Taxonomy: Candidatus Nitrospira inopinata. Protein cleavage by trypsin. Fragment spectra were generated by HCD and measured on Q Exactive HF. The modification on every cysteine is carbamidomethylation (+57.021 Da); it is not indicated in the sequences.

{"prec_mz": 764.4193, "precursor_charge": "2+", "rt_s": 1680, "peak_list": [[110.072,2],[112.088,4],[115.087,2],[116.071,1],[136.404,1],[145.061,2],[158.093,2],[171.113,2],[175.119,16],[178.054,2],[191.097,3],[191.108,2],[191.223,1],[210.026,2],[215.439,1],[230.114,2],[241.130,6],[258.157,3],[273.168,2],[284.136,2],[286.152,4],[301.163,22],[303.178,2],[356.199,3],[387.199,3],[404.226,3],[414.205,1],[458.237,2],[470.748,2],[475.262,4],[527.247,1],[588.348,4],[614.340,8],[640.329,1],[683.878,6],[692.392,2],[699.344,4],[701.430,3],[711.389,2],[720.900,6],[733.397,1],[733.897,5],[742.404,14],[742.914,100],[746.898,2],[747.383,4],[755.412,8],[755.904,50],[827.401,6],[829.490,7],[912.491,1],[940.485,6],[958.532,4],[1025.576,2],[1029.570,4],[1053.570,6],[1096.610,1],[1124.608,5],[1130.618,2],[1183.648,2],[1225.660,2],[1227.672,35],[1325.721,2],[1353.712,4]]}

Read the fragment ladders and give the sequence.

The precursor has m/z 764.4193 and charge 2+, which gives a neutral mass of 1526.824 Da.

y ladder as read from the C-terminus, with water plus a proton (19.018) as the base:
y1 175.119: +156.101 = R
y2 303.178: +128.059 = Q
y3 404.226: +101.048 = T
y4 475.262: +71.036 = A
y5 588.348: +113.086 = L/I
y6 701.430: +113.082 = L/I
y7 829.490: +128.060 = Q
y8 958.532: +129.042 = E
y9 1029.570: +71.038 = A
y10 1130.618: +101.048 = T
y11 1227.672: +97.054 = P
Between the last y ion and the whole peptide (MH+): 300.16 = an unread stretch

Starting from a proton (1.007), the b series reads from the N-terminus:
b? 145.061: +144.054 = a gap (could be G + S, in either order)
b? 301.163: +156.102 = R
b? 699.344: +398.181 = an unread stretch
b? 827.401: +128.057 = Q
b? 940.485: +113.084 = L/I
b? 1053.570: +113.085 = L/I
b? 1124.608: +71.038 = A
b? 1225.660: +101.052 = T
b? 1353.712: +128.052 = Q
MH+ minus water minus the last b ion: 156.11 = R

Result: (144.054 Da)RPTAEQLLATQR, incomplete where a mass is shown. I and L are not distinguished.

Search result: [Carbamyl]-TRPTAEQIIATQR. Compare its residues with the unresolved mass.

144.054: [Carbamyl]-T, 144.053 by calculation
Calculated mass 1526.817 Da; observed 1526.824 Da.

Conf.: high, 85%
Peaks accounted for:
175.119,y1
303.178,y2
404.226,y3
475.262,y4
588.348,y5
701.430,y6
829.490,y7
958.532,y8
1029.570,y9
1130.618,y10
1227.672,y11
614.340,y11^2
692.392,y12^2
145.061,b1
301.163,b2
699.344,b6
827.401,b7
414.205,b7^2
940.485,b8
470.748,b8^2
1053.570,b9
1124.608,b10
1225.660,b11
1353.712,b12
158.093,y1-NH3
286.152,y2-NH3
387.199,y3-NH3
458.237,y4-NH3
683.878,y12-NH3^2
284.136,b2-NH3
273.168,a2
912.491,a8
1025.576,a9
1096.610,a10
1325.721,a12
755.412,prec-H2O^2
755.904,prec-NH3^2
230.114,int(TQ)
527.247,int(PTAEQ)
640.329,int(PTAEQI)
112.088,Imm-R-NH3